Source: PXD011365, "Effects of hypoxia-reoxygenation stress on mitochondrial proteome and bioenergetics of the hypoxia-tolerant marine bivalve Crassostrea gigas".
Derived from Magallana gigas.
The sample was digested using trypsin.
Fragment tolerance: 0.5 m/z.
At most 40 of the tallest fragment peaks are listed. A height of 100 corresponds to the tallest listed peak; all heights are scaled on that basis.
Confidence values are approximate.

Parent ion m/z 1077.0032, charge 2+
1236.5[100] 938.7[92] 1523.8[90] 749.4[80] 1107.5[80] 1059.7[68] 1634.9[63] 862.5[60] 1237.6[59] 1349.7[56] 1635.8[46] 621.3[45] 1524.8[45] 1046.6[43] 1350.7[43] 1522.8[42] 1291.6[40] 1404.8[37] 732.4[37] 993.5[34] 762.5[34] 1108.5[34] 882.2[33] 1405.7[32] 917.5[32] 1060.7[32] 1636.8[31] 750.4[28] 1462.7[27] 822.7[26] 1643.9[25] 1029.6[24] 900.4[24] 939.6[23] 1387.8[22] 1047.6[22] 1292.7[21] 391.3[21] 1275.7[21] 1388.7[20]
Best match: NYLQGDLLENMIQDNMNK
Chance of being right: 0.99
Mods: none; Molecular formula: C90H145N25O32S2; Monoisotopic mass: 2151.9929 Da; Precursor error: -0.5 ppm; Backbone bonds with an ion: 11 of 17; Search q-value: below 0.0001; Measured neutral mass: 2151.992 Da
Peak assignments:
621.3 y5
749.4 y6
862.5 y7
993.5 y8
1107.5 y9
1236.5 y10
1349.7 y11
1462.7 y12
1634.9 y14
882.2 y15(2+)
938.7 y16(2+)
391.3 b3
917.5 b8
1046.6 b9
1291.6 b11
1404.8 b12
900.4 b8-NH3
1029.6 b9-NH3
1387.8 b12-NH3
750.4 y6+i
1047.6 b9+i
1108.5 y9+i
1237.6 y10+i
1292.7 b11+i
1350.7 y11+i
1388.7 b12-NH3+i
1405.7 b12+i
1635.8 y14+i